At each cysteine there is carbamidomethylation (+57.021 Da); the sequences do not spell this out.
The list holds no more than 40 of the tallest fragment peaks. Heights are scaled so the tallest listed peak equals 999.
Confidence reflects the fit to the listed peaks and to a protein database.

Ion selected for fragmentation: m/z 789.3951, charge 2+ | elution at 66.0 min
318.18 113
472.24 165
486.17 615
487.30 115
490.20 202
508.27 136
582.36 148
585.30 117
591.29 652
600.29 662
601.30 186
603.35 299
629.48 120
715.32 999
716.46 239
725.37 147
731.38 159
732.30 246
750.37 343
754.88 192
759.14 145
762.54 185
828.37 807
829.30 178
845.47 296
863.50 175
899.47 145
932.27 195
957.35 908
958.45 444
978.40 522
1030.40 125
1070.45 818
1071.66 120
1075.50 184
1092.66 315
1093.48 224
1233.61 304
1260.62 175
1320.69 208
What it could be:
- SGLSYLELDNPAGNK: 99%
Mods: none | Precursor mass error: +1.5 ppm | Matched intensity: 80% | Cleavages seen: 9 of 14 | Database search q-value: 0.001 | Protein match: Complement component C7 (C7, P10643) | Protein positions: 386-400 | Neutral mass: 1576.776 Da | Termini: one end was not made by the enzyme
Assignments: 318.18 [y(3)]; 486.17 [y(5)]; 487.30 [y(5) 13C]; 490.20 [b(5)-18]; 508.27 [b(5)]; 582.36 [y(6)-18]; 600.29 [y(6)]; 601.30 [y(6) 13C]; 603.35 [b(6)-18]; 715.32 [y(7)]; 716.46 [y(7) 13C]; 732.30 [b(7)-18]; 750.37 [b(7)]; 828.37 [y(8)]; 829.30 [y(8) 13C]; 845.47 [b(8)-18]; 863.50 [b(8)]; 957.35 [y(9)]; 958.45 [y(9) 13C]; 978.40 [b(9)]; 1070.45 [y(10)]; 1075.50 [b(10)-17]; 1092.66 [b(10)]; 1093.48 [b(10) 13C]; 1233.61 [y(11)]; 1260.62 [b(12)]; 1320.69 [y(12)]

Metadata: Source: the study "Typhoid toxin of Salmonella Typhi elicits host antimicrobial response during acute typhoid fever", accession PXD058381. The sample derives from Homo sapiens. The sample: material: blood plasma, immunodepleted of 14 abundant proteins. The digest was prepared with trypsin. Mass spectrometer: LTQ Orbitrap Elite. Fragmentation method: CID. The fragment scans are low resolution (about ±0.5 m/z).